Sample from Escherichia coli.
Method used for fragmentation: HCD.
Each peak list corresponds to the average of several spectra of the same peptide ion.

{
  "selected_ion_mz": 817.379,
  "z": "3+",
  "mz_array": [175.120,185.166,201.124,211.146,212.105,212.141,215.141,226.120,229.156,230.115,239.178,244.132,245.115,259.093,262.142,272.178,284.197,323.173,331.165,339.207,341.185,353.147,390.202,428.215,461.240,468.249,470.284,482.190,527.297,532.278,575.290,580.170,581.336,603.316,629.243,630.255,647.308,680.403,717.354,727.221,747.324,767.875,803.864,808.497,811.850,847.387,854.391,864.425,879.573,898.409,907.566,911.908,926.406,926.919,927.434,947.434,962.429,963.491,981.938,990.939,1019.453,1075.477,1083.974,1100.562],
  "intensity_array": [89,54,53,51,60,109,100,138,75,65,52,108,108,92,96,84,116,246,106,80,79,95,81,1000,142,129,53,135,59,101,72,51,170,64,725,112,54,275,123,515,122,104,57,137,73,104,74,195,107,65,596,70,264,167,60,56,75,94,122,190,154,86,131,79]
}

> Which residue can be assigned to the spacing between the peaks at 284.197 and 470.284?
The distance between the peaks is 186.087, which fits the residue mass of tryptophan (W), 186.079.

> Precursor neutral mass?
By the relation M = (m/z − 1.00728) × 3, M is 2449.115 Da.

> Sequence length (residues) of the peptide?
21 residues long.

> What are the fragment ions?
262.142  y2 +DK
390.202  y3 +Q
461.240  y4 +A
532.278  y5 +A
603.316  y6 +A
717.354  y7 +N
864.425  y8 +F
963.491  y9 +V
1100.562  y10 +H
811.850  y13^2 +GGC(+305.07)
911.908  y15^2 +SL
962.429  y16^2 +T
990.939  y17^2 +G
1083.974  y18^2 +W
284.197  b3 +IGL
470.284  b4 +W
527.297  b5 +G
244.132  y2-18
245.115  y2-17
847.387  y8-17
981.938  y17-18^2
1075.477  y18-17^2

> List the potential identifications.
{"IGLWGTSLGGC(+305.07)HVFNAAAQDK": "99%"}

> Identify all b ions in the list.
b3, b4 and b5.

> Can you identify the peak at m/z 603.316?
Identity of m/z 603.316: y6 - the last 6 residues (AAAQDK), charge 1+.

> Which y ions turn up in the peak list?
y2, y3, y4, y5, y6, y7, y8, y9, y10, y13, y15, y16, y17 and y18.